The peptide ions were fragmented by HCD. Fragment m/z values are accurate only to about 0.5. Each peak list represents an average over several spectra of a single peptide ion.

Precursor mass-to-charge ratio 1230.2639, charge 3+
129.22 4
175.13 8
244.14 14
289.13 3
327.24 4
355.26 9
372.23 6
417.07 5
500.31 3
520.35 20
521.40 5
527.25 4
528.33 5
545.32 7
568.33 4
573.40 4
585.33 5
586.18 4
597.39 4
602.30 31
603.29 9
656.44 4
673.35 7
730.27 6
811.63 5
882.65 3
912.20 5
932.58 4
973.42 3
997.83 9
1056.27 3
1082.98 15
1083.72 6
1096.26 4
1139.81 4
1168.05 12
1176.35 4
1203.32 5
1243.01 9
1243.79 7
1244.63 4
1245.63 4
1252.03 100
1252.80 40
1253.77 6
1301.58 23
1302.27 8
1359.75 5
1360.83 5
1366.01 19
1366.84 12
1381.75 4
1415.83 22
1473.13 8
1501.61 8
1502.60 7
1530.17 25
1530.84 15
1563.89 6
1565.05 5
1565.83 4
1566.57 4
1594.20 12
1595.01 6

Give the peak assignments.
175.13 y1, 520.35 y4, 932.58 y8, 811.63 y13++, 997.83 y17++, 1082.98 y19++, 1168.05 y21++, 1203.32 y22++, 1252.03 y23++, 1366.01 y25++, 1501.61 y28++, 1530.17 y29++, 1594.20 y31++, 1243.01 y23-H2O++ or y23-NH3++, 1301.58 y24++ or b26++, 521.40 y4 isotope

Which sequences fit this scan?
  MDQQGAGGDVEVPAGLGLTAAEYEQLRPTVDAHHR	99%

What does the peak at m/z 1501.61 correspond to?
The ion at m/z 1501.61 is y28++, corresponding to the last 28 residues (GDVEVPAGLGLTAAEYEQLRPTVDAHHR), charge 2+.

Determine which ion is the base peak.
The signal at m/z 1252.03 is annotated y23++: the last 23 residues (PAGLGLTAAEYEQLRPTVDAHHR), charge 2+.

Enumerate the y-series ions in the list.
y1, y4, y8, y13, y17, y19, y21, y22, y23, y25, y28, y29 and y31.